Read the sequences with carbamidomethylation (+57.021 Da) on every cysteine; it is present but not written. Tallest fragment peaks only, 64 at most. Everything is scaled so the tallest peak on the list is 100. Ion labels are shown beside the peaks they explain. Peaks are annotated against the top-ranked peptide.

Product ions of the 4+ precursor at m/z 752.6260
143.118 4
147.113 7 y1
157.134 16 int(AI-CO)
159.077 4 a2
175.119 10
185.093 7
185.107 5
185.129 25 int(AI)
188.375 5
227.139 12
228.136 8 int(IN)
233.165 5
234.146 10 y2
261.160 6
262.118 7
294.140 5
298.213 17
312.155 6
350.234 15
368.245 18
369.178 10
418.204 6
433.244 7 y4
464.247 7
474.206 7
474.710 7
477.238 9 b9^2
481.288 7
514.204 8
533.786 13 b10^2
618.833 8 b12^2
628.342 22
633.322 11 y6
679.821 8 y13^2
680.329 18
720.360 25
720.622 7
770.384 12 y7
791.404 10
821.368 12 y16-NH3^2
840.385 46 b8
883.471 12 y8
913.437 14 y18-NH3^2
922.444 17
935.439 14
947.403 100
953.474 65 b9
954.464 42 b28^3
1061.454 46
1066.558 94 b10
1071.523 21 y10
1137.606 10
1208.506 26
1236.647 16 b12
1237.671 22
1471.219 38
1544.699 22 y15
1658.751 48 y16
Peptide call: DADLRPGDIIVAINGESAEGMLHAEAQSK
Estimated confidence: 0.99
Modifications: none
Molecular formula: C126H207N37O46S
Monoisotopic mass: 3006.4717 Da
Precursor mass error: +1.1 ppm
Share of listed intensity explained: 50%
From protein: PDZ and LIM domain protein 2 (PDLIM2, Q96JY6)
Location: 40-68
Taxon: Homo sapiens

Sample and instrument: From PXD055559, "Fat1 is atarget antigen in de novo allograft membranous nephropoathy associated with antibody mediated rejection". Organism of origin: Homo sapiens. Proteolysis: trypsin. The instrument used was Q Exactive.